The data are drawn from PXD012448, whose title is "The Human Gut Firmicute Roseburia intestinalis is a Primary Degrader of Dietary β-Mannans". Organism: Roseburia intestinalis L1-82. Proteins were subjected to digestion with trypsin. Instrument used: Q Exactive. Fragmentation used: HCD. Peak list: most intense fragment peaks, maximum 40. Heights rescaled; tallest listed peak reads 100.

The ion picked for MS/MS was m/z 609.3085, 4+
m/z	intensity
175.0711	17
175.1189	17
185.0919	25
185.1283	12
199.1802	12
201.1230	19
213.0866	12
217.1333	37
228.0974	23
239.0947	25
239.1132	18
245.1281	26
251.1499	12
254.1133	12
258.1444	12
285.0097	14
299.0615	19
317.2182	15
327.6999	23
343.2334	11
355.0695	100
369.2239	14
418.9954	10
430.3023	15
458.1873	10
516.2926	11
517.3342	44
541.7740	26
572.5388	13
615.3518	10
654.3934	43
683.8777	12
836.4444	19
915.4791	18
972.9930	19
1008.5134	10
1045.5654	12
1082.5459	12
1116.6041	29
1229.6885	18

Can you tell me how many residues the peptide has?
Its length is 23 residues.

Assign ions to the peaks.
175.07 (int. SS), 185.09 (int. PS), 185.13 (int. LA), 201.12 (int. SL), 217.13 (a2), 239.11 (int. TH), 245.13 (b2), 251.15 (int. HL), 258.14 (int. SLG), 317.22 (y3), 327.70 (y6++), 430.30 (y4), 458.19 (int. PSSAD), 517.33 (y5), 572.54 (y22++++), 615.35 (y11++), 654.39 (y6), 683.88 (y12++), 836.44 (y15++), 915.48 (y17++), 972.99 (y18++), 1008.51 (y19++), 1045.57 (y9), 1116.60 (y10), 1229.69 (y11)

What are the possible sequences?
FPSSADGTGFTHLADYIHSLGLK
Est. probability: 99%